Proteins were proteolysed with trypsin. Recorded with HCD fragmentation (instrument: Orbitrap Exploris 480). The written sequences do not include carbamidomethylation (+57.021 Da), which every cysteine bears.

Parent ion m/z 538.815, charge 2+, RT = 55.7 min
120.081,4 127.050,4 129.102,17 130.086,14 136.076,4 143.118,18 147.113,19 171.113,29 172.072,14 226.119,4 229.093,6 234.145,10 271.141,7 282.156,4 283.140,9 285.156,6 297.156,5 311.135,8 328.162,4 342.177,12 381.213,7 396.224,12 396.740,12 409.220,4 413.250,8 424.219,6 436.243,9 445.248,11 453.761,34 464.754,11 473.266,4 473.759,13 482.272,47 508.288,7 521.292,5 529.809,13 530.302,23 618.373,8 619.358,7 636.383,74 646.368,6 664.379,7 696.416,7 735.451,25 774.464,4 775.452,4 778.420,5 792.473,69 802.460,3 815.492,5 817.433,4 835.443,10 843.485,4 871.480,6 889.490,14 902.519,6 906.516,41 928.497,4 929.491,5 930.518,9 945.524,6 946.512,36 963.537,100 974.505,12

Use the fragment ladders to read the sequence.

The precursor at m/z 538.815 with charge 2+ has a neutral mass of 1075.615 Da.

y ions in order from the C-terminus, measured from water plus a proton (19.018):
y1 147.113: +128.095 = K
y2 234.145: +87.032 = S
y3 381.213: +147.068 = F
y5 636.383: +255.170 = a gap (could be R + V, in either order)
y6 735.451: +99.068 = V
y7 792.473: +57.022 = G
y8 906.516: +114.043 = N
y9 963.537: +57.021 = G
Gap from the last y ion to MH+: 113.09 = L/I

b series from the N-terminal end, starting value H+ (1.007):
b2 171.113: +170.106 = a gap (could be A + V, or G + L/I, in either order)
b3 285.156: +114.043 = N
b4 342.177: +57.021 = G
b(n) 696.416: +354.239 = a gap, not read here
b(n) 843.485: +147.069 = F
b(n) 930.518: +87.033 = S
Taking water and the last b ion from MH+ leaves 128.09 = K

Partial sequence: LGNGV<255.170>FSK. I and L are not distinguished.

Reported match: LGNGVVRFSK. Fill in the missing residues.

The gap of 255.170 is VR, calculated 255.170.
Whole peptide: calculated 1075.614 Da, measured 1075.615.

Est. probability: 0.99
Peak assignments: F immonium = 120.08; y1-H2O = 129.10; y1-NH3 = 130.09; a2 = 143.12; y1 = 147.11; b2 = 171.11; GN internal = 172.07; GNG internal = 229.09; y2 = 234.15; NGV internal = 271.14; b3 = 285.16; GNGV internal = 328.16; b4 = 342.18; y3 = 381.21; y7²⁺ = 396.74; b5-NH3 = 424.22; y8-NH3²⁺ = 445.25; y8²⁺ = 453.76; y9-H2O²⁺ = 473.27; y9-NH3²⁺ = 473.76; y9²⁺ = 482.27; precursor-H2O²⁺ = 529.81; precursor-NH3²⁺ = 530.30; y5-H2O = 618.37; y5-NH3 = 619.36; y5 = 636.38; b7 = 696.42; y6 = 735.45; y7-H2O = 774.46; y7-NH3 = 775.45; y7 = 792.47; a8 = 815.49; b8 = 843.49; y8-NH3 = 889.49; a9 = 902.52; y8 = 906.52; b9 = 930.52; y9-H2O = 945.52; y9-NH3 = 946.51; y9 = 963.54